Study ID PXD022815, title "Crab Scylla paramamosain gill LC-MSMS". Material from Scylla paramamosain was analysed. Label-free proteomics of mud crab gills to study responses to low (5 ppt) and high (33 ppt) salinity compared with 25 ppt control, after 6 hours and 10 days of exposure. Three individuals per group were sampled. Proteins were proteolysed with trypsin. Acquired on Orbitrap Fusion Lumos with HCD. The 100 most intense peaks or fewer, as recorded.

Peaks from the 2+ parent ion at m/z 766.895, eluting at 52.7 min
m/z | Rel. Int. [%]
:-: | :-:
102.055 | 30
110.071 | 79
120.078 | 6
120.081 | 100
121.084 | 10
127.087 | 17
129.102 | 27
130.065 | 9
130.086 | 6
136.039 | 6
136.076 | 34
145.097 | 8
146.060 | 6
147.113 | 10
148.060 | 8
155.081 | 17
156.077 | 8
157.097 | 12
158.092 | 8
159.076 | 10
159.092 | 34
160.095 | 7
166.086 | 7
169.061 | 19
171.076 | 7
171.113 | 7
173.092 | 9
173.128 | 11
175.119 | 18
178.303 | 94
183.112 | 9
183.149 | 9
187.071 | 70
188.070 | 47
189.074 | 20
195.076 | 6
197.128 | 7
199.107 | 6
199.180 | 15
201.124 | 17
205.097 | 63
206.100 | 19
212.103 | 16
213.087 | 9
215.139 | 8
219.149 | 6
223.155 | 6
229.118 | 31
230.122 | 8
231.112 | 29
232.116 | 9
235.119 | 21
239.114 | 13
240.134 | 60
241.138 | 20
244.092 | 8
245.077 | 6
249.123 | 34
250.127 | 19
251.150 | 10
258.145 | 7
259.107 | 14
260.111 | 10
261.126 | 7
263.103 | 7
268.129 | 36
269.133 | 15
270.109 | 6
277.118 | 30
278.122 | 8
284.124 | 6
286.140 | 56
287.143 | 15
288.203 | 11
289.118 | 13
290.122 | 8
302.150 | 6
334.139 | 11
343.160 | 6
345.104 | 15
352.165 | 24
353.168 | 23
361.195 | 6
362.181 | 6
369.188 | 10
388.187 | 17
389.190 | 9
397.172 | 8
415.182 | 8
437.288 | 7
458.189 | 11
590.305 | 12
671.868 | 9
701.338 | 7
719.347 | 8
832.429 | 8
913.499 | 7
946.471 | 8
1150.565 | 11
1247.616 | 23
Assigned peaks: {"102.055": "immonium E", "120.081": "immonium F", "121.084": "immonium F iso1", "145.097": "a2", "155.081": "b2-H2O", "158.092": "y1-NH3", "173.092": "b2", "175.119": "y1", "369.188": "y3-NH3", "590.305": "y5", "701.338": "y6-H2O", "719.347": "y6", "832.429": "y7", "946.471": "y8", "1150.565": "y10", "1247.616": "y11"}
Likeliest peptide: TALPGFNLEGFPNR
ID confidence: very high, 98%
Modifications: none
Monoisotopic mass: 1531.7783 Da
Share of listed intensity explained: 17%
Backbone bonds with an ion: 8 of 13
Protein match: Saccharopine dehydrogenase (NAD(+), L-glutamate-forming) (O3P69_019927, A0AAW0SM31)
Position in protein: 824-837
Protein's organism: Scylla paramamosain
Peptide ends: one end was not made by the enzyme
Order not shown by the fragments: T1-A2, G5-F6, G10-N13